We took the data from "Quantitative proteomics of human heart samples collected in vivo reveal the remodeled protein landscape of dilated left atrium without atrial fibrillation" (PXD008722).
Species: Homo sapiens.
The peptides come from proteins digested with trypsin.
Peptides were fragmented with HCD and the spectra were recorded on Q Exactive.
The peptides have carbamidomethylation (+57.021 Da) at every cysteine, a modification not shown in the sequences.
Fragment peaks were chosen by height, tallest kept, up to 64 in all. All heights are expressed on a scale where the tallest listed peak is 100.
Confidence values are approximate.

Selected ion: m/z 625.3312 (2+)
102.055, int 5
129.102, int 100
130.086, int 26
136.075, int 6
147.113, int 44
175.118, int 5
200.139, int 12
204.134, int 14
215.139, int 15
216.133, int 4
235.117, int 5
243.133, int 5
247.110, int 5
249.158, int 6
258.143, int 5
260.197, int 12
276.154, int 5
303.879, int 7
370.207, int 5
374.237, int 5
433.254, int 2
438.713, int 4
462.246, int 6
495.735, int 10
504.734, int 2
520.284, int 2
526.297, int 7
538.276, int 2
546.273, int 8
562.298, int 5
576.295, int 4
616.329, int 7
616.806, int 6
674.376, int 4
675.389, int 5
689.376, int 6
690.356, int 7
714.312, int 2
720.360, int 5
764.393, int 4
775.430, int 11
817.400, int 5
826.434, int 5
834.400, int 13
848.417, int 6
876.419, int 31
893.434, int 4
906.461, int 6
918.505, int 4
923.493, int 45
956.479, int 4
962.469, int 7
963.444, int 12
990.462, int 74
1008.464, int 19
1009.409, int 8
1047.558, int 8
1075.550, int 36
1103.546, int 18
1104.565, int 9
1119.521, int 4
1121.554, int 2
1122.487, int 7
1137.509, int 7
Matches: {"LYREQGENIK": "high"}
Modifications: none
Cleavages seen: 6 of 9
Species: Homo sapiens
Precursor neutral mass: 1248.648 Da
Order not shown by the fragments: L1-R3, G6-E7
Marked peaks:
129.102 → y(1)-H2O
990.462 → b(8)
147.113 → y(1)
1075.550 → a(9)
876.419 → b(7)
130.086 → y(1)-NH3
1103.546 → b(9)
260.197 → y(2)
495.735 → b(8)²⁺
962.469 → a(8)
690.356 → b(5)
616.329 → prec-H2O²⁺
136.075 → imm(Y)
249.158 → a(2)
817.400 → y(7)
102.055 → imm(E)
374.237 → y(3)
562.298 → b(4)
438.713 → b(7)²⁺
956.479 → y(8)-NH3
433.254 → b(3)